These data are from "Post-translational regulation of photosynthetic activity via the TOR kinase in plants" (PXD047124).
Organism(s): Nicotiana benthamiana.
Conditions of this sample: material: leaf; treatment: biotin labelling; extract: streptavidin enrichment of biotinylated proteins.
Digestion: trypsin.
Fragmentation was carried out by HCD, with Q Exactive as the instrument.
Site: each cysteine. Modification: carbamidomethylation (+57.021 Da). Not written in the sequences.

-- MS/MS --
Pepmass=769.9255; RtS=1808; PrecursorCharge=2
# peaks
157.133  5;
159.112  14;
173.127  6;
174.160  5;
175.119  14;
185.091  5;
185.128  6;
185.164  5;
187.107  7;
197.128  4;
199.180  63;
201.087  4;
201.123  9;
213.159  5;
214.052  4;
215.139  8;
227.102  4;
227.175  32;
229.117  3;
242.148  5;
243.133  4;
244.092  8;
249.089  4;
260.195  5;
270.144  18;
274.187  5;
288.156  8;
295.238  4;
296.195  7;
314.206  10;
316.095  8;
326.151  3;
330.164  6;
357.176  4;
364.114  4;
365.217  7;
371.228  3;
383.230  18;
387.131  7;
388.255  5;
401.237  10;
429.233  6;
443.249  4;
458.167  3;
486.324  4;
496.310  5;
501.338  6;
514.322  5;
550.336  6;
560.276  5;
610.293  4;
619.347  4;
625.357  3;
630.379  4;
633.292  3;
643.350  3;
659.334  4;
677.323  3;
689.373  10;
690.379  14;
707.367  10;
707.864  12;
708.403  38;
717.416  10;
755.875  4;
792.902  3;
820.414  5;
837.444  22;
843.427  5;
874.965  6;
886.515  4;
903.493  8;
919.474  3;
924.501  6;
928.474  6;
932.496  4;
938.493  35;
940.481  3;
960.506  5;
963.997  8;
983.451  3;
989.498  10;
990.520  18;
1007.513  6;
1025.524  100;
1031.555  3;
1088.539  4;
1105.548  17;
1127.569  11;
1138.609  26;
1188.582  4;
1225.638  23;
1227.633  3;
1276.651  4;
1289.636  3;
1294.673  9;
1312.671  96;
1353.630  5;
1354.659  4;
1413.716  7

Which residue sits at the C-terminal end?
R, that is, arginine.

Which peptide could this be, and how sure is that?
LISSLSTEGTYIVR (high, 99%)

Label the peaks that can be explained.
mz,ion
173.127,int. IS-CO
175.119,y1
185.164,int. IV-CO
199.180,a2
201.123,int. IS
213.159,int. IV
227.175,b2
270.144,int. ISS-H2O
274.187,y2
288.156,int. ISS
296.195,b3-H2O
314.206,b3
383.230,b4-H2O
401.237,b4
486.324,a5
496.310,b5-H2O
514.322,b5
550.336,y4
708.403,y6
820.414,y7-NH3
837.444,y7
938.493,y8
1007.513,y9-H2O
1025.524,y9
1138.609,y10
1225.638,y11
1312.671,y12

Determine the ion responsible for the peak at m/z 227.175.
You are looking at b2 at m/z 227.175, which corresponds to the first 2 residues (LI), charge 1+.